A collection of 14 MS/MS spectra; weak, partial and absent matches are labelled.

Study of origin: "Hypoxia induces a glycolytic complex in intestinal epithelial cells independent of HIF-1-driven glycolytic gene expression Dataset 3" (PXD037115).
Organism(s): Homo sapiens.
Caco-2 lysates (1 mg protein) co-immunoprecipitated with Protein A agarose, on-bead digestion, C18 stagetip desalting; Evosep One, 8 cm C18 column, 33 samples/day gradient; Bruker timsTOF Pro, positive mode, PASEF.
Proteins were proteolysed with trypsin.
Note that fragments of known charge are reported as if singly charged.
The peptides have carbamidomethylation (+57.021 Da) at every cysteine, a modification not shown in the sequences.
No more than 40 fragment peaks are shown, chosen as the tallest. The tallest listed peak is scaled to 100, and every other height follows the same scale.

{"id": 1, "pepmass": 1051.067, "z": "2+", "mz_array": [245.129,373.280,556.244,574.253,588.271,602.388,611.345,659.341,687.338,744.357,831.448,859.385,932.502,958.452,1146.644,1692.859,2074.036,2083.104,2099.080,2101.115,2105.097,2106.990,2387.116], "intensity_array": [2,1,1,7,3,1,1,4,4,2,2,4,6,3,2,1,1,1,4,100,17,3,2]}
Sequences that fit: {"KGEPVSAEDLGVSGALTVLMK": "60%", "something unlisted": "40%"}
Peak labels:
b18-H2O	1692.859
precursor	2101.115

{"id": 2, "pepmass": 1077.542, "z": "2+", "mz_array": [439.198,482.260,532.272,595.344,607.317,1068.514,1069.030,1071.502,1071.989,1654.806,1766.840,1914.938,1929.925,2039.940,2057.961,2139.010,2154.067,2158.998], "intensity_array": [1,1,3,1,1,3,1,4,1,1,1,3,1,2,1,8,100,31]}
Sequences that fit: {"EIFDSRGNPTVEVDLFTSK": "60%", "something unlisted": "40%"}
Peak labels:
y4	482.260
y5	595.344
precursor-H2O^2+	1068.514
precursor-NH3^2+	1069.030
b15-H2O	1654.806
precursor	2154.067

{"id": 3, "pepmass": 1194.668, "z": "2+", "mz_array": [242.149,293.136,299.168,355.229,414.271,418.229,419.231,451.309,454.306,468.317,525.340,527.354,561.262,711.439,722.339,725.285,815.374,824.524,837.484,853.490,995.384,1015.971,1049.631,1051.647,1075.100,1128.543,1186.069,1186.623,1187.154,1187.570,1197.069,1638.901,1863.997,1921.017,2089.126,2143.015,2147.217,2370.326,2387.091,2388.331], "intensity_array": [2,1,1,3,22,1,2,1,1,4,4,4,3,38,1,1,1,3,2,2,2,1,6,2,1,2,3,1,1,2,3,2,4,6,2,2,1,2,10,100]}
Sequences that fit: {"QILLGPNTGLSGGMPGALPSLPGKI": "90%"}
Modifications: none; Formula: C107H182N28O31S; Bonds covered: 10 of 24
Peak labels:
b2	242.149
b3	355.229
y4	414.271
b4	468.317
b5	525.340
y5	527.354
y7	711.439
y8	824.524
b8	837.484
y11	1049.631
y20	1863.997
y21	1921.017
precursor	2388.331

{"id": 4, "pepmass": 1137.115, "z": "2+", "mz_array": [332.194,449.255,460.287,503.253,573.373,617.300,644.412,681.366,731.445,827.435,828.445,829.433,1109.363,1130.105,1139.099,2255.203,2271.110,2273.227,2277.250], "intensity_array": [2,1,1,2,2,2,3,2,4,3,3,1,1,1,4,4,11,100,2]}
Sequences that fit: {"LKAFLASPEYVNLPINGNGKQ": "90%"}
Modifications: none; Formula: C104H165N27O30; Bonds covered: 8 of 20
Peak labels:
y3	332.194
b4	460.287
y5	503.253
b5	573.373
y6	617.300
b6	644.412
b7	731.445
y8	827.435
precursor	2273.227

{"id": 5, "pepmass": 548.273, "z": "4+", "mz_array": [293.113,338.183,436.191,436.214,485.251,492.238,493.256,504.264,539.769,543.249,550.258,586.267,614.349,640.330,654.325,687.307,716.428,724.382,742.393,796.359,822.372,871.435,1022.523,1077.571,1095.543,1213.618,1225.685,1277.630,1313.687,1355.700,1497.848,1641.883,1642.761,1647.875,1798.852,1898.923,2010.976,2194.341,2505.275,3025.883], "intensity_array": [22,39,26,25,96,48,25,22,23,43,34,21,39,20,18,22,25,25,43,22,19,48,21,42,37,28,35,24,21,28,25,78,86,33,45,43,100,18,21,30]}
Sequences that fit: {"YQVGVHYELTEEEKFYR": "90%"}
Modifications: none; Formula: C101H144N24O31; Bonds covered: 6 of 16
Peak labels:
y2	338.183
y6^2+	436.214
y3	485.251
y5-H2O	724.382
y5	742.393
y12^2+	822.372
y6	871.435
y15	1898.923

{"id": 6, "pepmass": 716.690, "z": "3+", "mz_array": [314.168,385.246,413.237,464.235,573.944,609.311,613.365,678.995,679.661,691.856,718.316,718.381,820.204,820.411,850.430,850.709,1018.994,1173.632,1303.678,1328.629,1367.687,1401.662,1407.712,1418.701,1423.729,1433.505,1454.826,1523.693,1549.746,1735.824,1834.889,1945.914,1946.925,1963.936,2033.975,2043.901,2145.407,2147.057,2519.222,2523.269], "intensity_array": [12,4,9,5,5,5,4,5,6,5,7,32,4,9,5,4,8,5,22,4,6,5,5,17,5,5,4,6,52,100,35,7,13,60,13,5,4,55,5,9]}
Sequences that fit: {"LAEVWMDEYKEIFYRR": "90%"}
Modifications: none; Formula: C100H146N24O27S; Bonds covered: 7 of 15
Peak labels:
b3	314.168
a4	385.246
b4	413.237
y15^3+	678.995
y9	1303.678
y10	1418.701
y11	1549.746
y12	1735.824
y13	1834.889
y14-H2O	1945.914
y14-NH3	1946.925
y14	1963.936

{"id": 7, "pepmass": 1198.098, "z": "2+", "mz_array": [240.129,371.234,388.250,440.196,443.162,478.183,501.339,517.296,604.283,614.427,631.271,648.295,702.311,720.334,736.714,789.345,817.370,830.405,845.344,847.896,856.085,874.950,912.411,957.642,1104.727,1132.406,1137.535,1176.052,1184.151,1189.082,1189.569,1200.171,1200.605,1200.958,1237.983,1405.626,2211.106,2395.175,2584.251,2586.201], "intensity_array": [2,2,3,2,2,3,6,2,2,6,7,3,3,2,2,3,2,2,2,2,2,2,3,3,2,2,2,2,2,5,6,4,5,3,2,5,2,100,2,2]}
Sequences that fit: {"QGEYGLASICNGGGGASAMLIQKL": "60%", "something unlisted": "40%"}
Peak labels:
y3-NH3	371.234
y3	388.250
y4	501.339
y5	614.427
b6-NH3	631.271
b6	648.295
b7-NH3	702.311
b8-NH3	789.345
y17-NH3^2+	830.405
precursor-H2O^2+	1189.082
precursor-NH3^2+	1189.569
precursor	2395.175

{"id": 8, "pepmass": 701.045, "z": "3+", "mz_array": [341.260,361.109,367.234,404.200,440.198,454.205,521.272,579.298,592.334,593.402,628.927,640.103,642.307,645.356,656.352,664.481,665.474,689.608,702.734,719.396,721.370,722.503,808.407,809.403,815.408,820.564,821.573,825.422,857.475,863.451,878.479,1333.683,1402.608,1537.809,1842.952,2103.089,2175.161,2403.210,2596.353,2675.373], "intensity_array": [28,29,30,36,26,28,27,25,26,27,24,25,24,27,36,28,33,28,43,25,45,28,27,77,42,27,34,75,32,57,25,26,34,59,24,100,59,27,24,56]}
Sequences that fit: {"VKLPIIGVVENMSGFICPK": "90%"}
Modifications: only the fixed ones; Formula: C96H161N23O25S2; Bonds covered: 6 of 18
Peak labels:
b3	341.260
y3	404.200
b6	664.481
y6	721.370
y7	808.407
b8	820.564

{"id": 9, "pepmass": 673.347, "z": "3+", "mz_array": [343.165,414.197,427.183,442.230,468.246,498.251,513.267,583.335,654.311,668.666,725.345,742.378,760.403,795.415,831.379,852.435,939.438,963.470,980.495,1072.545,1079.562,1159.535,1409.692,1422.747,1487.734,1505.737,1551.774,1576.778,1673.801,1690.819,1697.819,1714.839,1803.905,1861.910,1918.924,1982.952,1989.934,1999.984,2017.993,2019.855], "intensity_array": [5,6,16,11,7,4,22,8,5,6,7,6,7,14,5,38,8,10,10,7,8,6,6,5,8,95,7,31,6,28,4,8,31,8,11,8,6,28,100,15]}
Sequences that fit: {"VDINAPDVDVQGPDWHLK": "90%"}
Modifications: none; Formula: C90H136N24O29; Bonds covered: 11 of 17
Peak labels:
int DINA	414.197
int PDVD	427.183
b4	442.230
b5	513.267
y4	583.335
int PDVDVQ	654.311
b7	725.345
y6	795.415
y7	852.435
b9	939.438
y8-NH3	963.470
y8	980.495
y9	1079.562
y13-H2O	1487.734
y13	1505.737
y14	1576.778
y15-NH3	1673.801
y15	1690.819
y16	1803.905
y17	1918.924
precursor	2017.993

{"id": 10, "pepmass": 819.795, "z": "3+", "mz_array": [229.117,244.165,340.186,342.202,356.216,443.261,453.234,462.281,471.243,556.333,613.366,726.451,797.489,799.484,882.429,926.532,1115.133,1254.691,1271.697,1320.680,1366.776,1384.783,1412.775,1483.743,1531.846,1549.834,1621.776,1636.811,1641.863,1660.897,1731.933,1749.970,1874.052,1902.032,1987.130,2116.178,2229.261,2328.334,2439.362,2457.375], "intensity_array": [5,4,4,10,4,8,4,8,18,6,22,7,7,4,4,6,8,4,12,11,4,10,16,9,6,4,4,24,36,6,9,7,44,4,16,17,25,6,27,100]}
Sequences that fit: {"EVIELPVKHPELFEALGIAQPK": "99%"}
Modifications: none; Formula: C115H185N27O32; Bonds covered: 16 of 21
Peak labels:
b2	229.117
y2	244.165
int ELP	340.186
b3	342.202
int IEL	356.216
y4	443.261
b4-H2O	453.234
int PVKH	462.281
b4	471.243
y6	613.366
y7	726.451
y8	797.489
y9	926.532
y20^2+	1115.133
b11	1271.697
b12-H2O	1366.776
b12	1384.783
y13	1412.775
b13	1531.846
y14	1549.834
b14	1660.897
b15	1731.933
y17	1874.052
b17	1902.032
y18	1987.130
y19	2116.178
y20	2229.261
y21	2328.334
precursor	2457.375

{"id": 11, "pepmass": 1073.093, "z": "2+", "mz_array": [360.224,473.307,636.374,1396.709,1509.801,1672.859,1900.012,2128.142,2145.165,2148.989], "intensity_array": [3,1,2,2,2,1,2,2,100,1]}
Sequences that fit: {"LAILQVGNRDDSNLYINVK": "90%"}
Modifications: none; Formula: C94H157N27O30; Bonds covered: 5 of 18
Peak labels:
y3	360.224
y4	473.307
y5	636.374
b13	1396.709
b14	1509.801
b15	1672.859
b17	1900.012
precursor	2145.165

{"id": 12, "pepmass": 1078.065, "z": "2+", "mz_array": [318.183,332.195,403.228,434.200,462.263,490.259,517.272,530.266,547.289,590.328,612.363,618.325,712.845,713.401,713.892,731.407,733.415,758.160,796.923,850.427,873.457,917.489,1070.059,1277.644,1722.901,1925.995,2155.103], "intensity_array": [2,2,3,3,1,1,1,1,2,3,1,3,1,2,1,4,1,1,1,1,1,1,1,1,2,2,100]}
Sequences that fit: {"TQGFLALFSGDTGEIKSEVR": "90%"}
Modifications: none; Formula: C95H151N25O32; Bonds covered: 9 of 19
Peak labels:
y3	403.228
b4	434.200
y4	490.259
b5-NH3	530.266
b5	547.289
a6	590.328
b6	618.325
y13^2+	712.845
b7-H2O	713.401
b7	731.407
y8	917.489
y12	1277.644
y18	1925.995
precursor	2155.103

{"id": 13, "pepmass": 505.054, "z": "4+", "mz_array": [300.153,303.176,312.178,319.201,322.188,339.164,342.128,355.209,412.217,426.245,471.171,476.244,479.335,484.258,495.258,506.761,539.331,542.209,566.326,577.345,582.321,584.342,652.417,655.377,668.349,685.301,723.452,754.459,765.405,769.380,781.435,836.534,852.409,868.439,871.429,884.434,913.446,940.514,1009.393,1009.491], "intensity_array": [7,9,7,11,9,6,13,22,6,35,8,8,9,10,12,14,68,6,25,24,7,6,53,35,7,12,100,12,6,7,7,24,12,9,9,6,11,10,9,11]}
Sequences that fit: {"VVVKAPDEETLIALLAHAK": "90%"}
Modifications: none; Formula: C92H157N23O27; Bonds covered: 7 of 18
Peak labels:
int LAH	322.188
int PDE	342.128
y3	355.209
int KAPD	412.217
y4	426.245
int PDEE	471.171
b5-H2O	479.335
b9^2+	484.258
y5	539.331
b11-H2O^2+	582.321
y6	652.417
int PDEETL	685.301
y7	723.452
y8	836.534

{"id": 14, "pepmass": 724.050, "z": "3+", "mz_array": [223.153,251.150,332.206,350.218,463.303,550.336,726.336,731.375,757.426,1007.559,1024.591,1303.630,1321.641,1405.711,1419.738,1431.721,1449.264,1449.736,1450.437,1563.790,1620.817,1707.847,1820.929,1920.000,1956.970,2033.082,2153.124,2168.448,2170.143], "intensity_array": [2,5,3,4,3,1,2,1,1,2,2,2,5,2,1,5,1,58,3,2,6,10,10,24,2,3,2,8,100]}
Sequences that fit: {"HIVLSGGSTMYPGLPSRLER": "90%"}
Modifications: none; Formula: C95H156N28O28S; Bonds covered: 9 of 19
Peak labels:
a2	223.153
b2	251.150
b3-H2O	332.206
b3	350.218
b4	463.303
b5	550.336
y6	757.426
y9-NH3	1007.559
y9	1024.591
y12	1419.738
y14	1563.790
y15	1620.817
y16	1707.847
y17	1820.929
y18	1920.000
y19	2033.082
precursor	2170.143